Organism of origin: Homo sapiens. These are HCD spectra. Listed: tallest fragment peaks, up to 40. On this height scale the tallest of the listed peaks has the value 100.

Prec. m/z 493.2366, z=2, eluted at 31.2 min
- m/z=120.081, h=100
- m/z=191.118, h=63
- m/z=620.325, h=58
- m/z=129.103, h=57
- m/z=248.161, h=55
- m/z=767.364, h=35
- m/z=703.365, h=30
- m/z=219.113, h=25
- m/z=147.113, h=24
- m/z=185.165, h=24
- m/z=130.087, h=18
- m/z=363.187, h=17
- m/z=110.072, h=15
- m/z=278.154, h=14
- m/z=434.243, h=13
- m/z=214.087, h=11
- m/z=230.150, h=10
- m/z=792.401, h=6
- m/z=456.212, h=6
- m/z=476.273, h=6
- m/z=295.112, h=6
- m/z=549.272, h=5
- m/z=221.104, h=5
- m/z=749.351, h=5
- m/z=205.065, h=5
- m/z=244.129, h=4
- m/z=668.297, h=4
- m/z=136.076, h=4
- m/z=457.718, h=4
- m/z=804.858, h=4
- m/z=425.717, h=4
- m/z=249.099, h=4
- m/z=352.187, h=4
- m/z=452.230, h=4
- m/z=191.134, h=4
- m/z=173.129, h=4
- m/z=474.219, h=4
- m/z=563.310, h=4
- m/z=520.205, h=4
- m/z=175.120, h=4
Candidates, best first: {"AFM(ox)GSLDTK": 0.99}
Calculated mass: 984.4586 Da
Error: +0.0 ppm
Matched intensity: 78%
Backbone bonds with an ion: 8 of 8
Residues the ladder does not order: none
Fragment matches: y1 147.113 | y2 248.161 | y3 363.187 | y4 476.273 | y5 563.310 | y6 620.325 | y7 767.364 | y8++ 457.718 | b2 219.113 | y1-H2O 129.103 | y1-NH3 130.087 | y2-H2O 230.150 | y7-CH4SO 703.365 | y7-H2O 749.351 | y8-CH4SO++ 425.717 | a2 191.118 | int(M(ox)G) 205.065 | int(FM(ox)) 295.112 | immonium F 120.081